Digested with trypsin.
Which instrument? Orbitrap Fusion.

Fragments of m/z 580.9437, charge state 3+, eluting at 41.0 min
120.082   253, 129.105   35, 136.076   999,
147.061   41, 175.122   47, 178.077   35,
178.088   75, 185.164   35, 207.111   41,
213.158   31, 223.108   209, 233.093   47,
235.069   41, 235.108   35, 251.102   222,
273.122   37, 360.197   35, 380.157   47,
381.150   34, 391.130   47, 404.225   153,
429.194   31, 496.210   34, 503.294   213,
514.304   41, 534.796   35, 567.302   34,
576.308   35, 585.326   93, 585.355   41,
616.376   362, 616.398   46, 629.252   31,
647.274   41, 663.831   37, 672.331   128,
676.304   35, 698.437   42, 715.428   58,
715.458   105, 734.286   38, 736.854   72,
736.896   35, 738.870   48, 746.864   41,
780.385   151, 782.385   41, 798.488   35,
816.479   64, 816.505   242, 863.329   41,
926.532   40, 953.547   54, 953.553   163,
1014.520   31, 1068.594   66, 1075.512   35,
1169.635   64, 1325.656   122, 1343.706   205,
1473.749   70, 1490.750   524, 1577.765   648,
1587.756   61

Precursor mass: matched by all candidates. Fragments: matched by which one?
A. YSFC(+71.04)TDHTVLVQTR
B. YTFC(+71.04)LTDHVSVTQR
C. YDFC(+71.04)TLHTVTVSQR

A
Matched b and y ions: 15 for A, 5 for B and 2 for C.

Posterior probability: 90%
Annotated peaks: immonium F (120.08); immonium Y (136.08); y(1) (175.12); a(2) (223.11); b(2)-18 (233.09); int(SF) (235.11); b(2) (251.10); b(3)-18 (380.16); int(C(+71.04)TD) (391.13); y(3) (404.23); y(4) (503.29); y(9)(2+) (534.80); y(10)-18(2+) (576.31); y(10)(2+) (585.33); y(5) (616.38); y(11)-17(2+) (663.83); y(11)(2+) (672.33); y(6) (715.46); y(13)-18(2+) (780.39); y(7)-18 (798.49); y(7) (816.51); y(8) (953.55); y(9) (1068.59); y(10) (1169.64); y(11)-18 (1325.66); y(11) (1343.71); y(12)-17 (1473.75); y(12) (1490.75); y(13) (1577.77)